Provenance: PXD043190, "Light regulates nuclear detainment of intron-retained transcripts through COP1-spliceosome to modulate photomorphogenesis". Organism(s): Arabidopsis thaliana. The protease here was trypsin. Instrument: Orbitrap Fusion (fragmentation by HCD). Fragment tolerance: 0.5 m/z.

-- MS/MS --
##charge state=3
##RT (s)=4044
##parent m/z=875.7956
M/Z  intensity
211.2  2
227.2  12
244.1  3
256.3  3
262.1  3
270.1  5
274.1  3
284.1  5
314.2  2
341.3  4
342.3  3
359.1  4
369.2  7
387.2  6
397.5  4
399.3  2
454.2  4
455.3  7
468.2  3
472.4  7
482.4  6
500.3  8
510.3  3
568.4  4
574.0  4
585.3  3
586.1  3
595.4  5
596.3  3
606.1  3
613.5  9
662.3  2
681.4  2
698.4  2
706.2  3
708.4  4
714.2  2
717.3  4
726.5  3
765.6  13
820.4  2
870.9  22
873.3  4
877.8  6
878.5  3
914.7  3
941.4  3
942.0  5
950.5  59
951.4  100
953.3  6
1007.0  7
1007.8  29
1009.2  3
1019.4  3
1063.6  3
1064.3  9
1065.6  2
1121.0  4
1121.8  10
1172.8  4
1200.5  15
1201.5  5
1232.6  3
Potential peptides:
1. LLGTDLLPGDVVSIGRPSTQTGGEDK: 0.90
Modifications: none
Theoretical neutral mass: 2624.3657 Da
Precursor mass error: -0.3 ppm
Explained intensity: 28%
Bonds covered: 9 of 25
Observed mass: 2624.365 Da
Matched peaks:
262.1	y2
606.1	y6
1019.4	y10
1232.6	y12
950.5	y19++
1063.6	y21++
1200.5	y24++
227.2	b2
284.1	b3
500.3	b5
613.5	b6
726.5	b7
595.4	b6-H2O
256.3	a3
596.3	b6-H2O 13C